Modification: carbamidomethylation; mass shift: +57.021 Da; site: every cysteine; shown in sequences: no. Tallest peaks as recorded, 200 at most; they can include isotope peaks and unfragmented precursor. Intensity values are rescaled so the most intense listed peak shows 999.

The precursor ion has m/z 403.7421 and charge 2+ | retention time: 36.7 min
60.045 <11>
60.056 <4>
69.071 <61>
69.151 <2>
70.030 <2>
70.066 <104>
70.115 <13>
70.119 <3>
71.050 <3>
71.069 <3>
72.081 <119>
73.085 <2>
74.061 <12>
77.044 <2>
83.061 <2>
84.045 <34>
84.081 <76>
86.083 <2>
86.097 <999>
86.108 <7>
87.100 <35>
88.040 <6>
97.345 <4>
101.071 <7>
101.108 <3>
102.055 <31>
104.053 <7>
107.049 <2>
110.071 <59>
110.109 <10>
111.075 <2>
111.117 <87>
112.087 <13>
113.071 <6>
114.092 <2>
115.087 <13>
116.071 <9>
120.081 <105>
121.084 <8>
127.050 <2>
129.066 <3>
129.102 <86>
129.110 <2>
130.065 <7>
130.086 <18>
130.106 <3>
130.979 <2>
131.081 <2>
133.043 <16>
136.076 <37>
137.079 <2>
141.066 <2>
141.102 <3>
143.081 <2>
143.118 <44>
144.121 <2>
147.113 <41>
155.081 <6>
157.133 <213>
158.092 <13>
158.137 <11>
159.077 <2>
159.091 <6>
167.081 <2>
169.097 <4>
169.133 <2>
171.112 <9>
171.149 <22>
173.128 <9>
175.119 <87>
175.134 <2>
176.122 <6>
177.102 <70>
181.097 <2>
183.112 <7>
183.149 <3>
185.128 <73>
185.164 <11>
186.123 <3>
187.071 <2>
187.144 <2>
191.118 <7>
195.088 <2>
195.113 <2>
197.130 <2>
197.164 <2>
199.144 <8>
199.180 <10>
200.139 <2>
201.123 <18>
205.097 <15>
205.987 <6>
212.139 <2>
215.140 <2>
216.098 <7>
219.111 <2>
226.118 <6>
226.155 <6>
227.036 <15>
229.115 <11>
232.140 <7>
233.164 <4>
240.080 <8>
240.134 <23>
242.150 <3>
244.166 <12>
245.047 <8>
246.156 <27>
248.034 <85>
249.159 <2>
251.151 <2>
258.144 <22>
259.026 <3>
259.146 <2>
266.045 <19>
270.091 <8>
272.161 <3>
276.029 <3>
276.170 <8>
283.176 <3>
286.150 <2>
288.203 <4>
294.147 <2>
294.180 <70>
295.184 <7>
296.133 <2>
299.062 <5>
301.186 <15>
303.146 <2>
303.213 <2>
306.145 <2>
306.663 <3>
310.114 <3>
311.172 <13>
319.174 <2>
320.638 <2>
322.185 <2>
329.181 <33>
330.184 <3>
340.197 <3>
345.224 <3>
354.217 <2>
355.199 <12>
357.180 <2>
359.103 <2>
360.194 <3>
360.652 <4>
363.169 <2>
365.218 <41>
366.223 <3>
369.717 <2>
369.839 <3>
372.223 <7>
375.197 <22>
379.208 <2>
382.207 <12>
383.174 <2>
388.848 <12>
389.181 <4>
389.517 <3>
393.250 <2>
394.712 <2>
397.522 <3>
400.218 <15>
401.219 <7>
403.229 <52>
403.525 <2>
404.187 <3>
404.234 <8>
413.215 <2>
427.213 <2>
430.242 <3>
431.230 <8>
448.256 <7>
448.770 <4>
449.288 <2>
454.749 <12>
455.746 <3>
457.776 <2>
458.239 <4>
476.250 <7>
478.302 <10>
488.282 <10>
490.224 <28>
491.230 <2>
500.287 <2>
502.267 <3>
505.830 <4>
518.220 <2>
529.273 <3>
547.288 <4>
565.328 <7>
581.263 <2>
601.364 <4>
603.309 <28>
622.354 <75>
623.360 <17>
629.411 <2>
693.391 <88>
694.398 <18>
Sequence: IAGSLAFK, near certain
Matched intensity: 57%
Cleavages seen: 7 of 7
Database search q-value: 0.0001
Residues the ladder does not order: none
Matched peaks:
86.097 → L/I immonium
157.133 → a2
120.081 → F immonium
693.391 → y7
129.102 → y1-H2O
84.081 → K-NH3 immonium
622.354 → y6
185.128 → b2
294.180 → y2
365.218 → y3
147.113 → y1
87.100 → L/I immonium isotope
329.181 → b4
240.134 → int(GSL-H2O)
258.144 → int(GSL)
694.398 → y7 isotope
130.086 → y1-NH3
201.123 → int(SL)
623.360 → y6 isotope
301.186 → a4
311.172 → b4-H2O
158.137 → a2 isotope
60.045 → S immonium
478.302 → y4
173.128 → int(SL-CO)
276.170 → y2-H2O
121.084 → F immonium isotope
101.071 → int(AG-CO)
191.118 → int(AF-CO)
216.098 → int(AGS)
565.328 → y5
183.112 → int(SL-H2O)
295.184 → y2 isotope
101.108 → K immonium
242.150 → b3
129.066 → int(AG)
272.161 → int(SLA)
366.223 → y3 isotope
330.184 → b4 isotope
219.111 → int(AF)
259.146 → int(GSL) isotope

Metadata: Source organism: Moorella thermoacetica ATCC 39073. Recorded for this sample: strain: ATCC 39073; material: spores; treatment: sporulation at 55 °C; medium: meat liver agar; extract: total spore protein extract. Digestion enzyme: trypsin. The peptide ions were fragmented by HCD; the mass spectrometer was Exactive Plus.